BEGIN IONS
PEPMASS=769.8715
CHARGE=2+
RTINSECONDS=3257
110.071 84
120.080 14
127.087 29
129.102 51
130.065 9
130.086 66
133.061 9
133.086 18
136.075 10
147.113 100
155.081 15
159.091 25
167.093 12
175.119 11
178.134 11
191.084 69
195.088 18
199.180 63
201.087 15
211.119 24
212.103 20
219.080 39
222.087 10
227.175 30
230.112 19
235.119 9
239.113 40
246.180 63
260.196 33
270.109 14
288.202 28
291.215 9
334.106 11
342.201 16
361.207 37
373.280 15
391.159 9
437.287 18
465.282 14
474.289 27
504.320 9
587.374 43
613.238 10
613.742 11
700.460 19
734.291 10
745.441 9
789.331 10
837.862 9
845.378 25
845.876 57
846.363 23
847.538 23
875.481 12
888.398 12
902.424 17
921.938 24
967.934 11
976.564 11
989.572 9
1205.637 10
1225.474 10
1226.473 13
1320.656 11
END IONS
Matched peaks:
ion	m/z
y1	147.113
y2	246.180
y3	361.207
y4	474.289
y5	587.374
y6	700.460
y8	976.564
y10	1205.637
y11	1320.656
b2	219.080
b3	334.106
y1-H2O	129.102
y1-NH3	130.086
b2-CH4SO	155.081
b3-CH4SO	270.109
a2	191.084
internal LLD	342.201
internal NEF	391.159
Imm-F	120.080
Likeliest peptide: M(+15.99)ADDNEFILLDVK
Confidence: almost certain, 99%
Molecular formula: C67H107N15O24S | Matched intensity: 41% | Backbone bonds with an ion: 9 of 12 | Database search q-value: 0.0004 | Measured neutral mass: 1537.728 Da | Specificity: one end was not made by the enzyme | Order not fixed by the main ion series: M1-A2, D4-N5, E6-F7

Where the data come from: Digestion was done with trypsin. Mass spectrometer Q Exactive, fragmentation HCD.